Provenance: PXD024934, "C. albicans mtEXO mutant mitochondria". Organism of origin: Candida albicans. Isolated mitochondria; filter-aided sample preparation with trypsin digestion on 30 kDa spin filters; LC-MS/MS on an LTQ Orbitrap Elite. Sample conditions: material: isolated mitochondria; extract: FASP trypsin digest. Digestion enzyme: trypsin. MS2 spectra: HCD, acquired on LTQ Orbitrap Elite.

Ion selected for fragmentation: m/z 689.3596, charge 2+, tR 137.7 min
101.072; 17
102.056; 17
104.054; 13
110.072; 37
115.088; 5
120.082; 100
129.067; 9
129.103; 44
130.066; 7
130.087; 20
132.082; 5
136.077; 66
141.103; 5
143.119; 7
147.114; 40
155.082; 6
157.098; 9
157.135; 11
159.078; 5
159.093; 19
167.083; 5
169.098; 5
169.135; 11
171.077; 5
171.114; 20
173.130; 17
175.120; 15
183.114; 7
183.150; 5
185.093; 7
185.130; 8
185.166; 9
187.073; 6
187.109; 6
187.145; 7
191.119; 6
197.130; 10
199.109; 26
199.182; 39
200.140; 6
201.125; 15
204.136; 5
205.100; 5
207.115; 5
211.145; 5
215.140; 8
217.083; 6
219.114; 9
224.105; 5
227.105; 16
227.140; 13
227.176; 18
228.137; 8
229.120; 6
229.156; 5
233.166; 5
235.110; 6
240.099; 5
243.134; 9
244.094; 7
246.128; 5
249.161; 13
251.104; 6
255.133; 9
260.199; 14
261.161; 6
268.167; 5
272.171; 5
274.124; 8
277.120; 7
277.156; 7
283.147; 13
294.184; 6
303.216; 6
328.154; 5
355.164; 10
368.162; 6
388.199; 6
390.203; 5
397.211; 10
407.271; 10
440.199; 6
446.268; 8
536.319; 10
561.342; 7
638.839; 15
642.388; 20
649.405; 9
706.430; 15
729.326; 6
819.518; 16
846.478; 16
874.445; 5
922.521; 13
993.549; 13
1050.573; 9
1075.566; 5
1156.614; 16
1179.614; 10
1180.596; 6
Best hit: TPEQC[Carbamidomethyl]ILEFLK, 99%
Chemical formula: C62H100N14O19S
Calculated mass: 1376.7010 Da
Mass error: +2.7 ppm
Explained intensity: 34%
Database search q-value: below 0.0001
Protein's organism: Candida albicans
Neutral mass: 1376.705 Da
Stretches of unproven order: C5-I6
Interpreted peaks: immonium Q = 101.072 | immonium E = 102.056 | immonium F = 120.082 | y1-H2O = 129.103 | y1-NH3 = 130.087 | y1 = 147.114 | a2 = 171.114 | b2 = 199.109 | y2 = 260.199 | b3 = 328.154 | int PEQ = 355.164 | int LEF = 390.203 | y3 = 407.271 | y4 = 536.319 | y10++ = 638.839 | y5 = 649.405 | b6 = 729.326 | y7 = 922.521 | y8 = 1050.573 | y9 = 1179.614